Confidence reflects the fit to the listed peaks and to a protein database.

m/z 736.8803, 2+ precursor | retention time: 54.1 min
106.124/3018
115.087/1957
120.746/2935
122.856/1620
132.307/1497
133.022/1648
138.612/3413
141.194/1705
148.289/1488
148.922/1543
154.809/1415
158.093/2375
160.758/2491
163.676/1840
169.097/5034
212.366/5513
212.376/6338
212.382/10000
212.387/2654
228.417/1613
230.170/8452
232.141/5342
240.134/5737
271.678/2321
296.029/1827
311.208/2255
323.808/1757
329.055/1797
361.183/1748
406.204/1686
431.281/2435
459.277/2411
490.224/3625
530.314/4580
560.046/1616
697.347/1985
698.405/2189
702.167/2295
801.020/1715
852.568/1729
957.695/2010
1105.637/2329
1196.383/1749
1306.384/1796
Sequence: [+229.1629]-AGTAPAAVDEEGR
Confidence: confident, 99%
PTMs: a TMT 6/10/11-plex tag on the N-terminus | Calculated monoisotopic mass: 1471.7470 Da | Mass error: -0.6 ppm | Explained intensity: 26% | Bonds covered: 6 of 12 | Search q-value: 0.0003 | Species: Drosophila melanogaster | Stretches of unproven order: A1-T3, P5-A6, A7-D9, G12-R13
Labelled peaks:
- 232.14: y2+
- 361.18: y3+
- 490.22: y4+
- 459.28: b3+
- 530.31: b4+
- 698.41: b6+
- 158.09: y1-NH3+
- 431.28: a3+
- 230.17: tag ion

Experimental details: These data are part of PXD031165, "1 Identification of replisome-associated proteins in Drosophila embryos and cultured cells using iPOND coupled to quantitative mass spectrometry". The origin of the sample is Drosophila melanogaster. Recorded for this sample: material: whole embryos; time: 3-5 h after egg laying (post-MZT); extract: iPOND streptavidin pull-down of EdU-labelled nascent chromatin; multiplexed conditions: EdU pulse and thymidine chase replicates. Peptides were produced with trypsin as the protease. Peptide fragmentation: HCD.